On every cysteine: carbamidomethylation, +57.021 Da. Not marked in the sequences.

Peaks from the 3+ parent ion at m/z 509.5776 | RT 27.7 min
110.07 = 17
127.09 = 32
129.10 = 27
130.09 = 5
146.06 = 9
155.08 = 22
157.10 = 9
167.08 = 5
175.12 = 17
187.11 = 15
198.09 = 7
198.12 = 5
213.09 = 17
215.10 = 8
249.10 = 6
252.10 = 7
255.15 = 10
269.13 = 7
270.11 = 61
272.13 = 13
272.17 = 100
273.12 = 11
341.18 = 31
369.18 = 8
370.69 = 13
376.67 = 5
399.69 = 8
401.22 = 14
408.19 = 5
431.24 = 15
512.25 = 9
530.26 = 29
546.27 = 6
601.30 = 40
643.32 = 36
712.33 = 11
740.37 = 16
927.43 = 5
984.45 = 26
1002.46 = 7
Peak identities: 175.12 [y1 +R], 272.17 [y2 +P], 401.22 [y3 +E], 530.26 [y4 +E], 601.30 [y5 +A], 1002.46 [y9], 155.08 [b2 +GP], 270.11 [b3 +D], 369.18 [b4 +V], 255.15 [y2-NH3], 512.25 [y4-H2O], 712.33 [y6-NH3], 399.69 [y7-H2O^2], 927.43 [y8-H2O], 984.45 [y9-H2O], 252.10 [b3-H2O], 408.19 [b5-H2O], 127.09 [a2], 341.18 [a4], 129.10 [int VG-CO], 157.10 [int VG], 187.11 [int DV-CO], 213.09 [int PD], 215.10 [int DV]
Match: GPDVGVGESQAEEPR
Confidence: high
Chemical formula: C62H99N19O26; Theoretical neutral mass: 1525.7009 Da; Error: +6.6 ppm; Explained intensity: 75%; Bonds covered: 9 of 14; Taxon: Homo sapiens; Order not shown by the fragments: G1-P2, G5-V6, G7-Q10

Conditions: The sample under study is from Homo sapiens. Digestion protease: trypsin. Tandem mass spectra were obtained by HCD.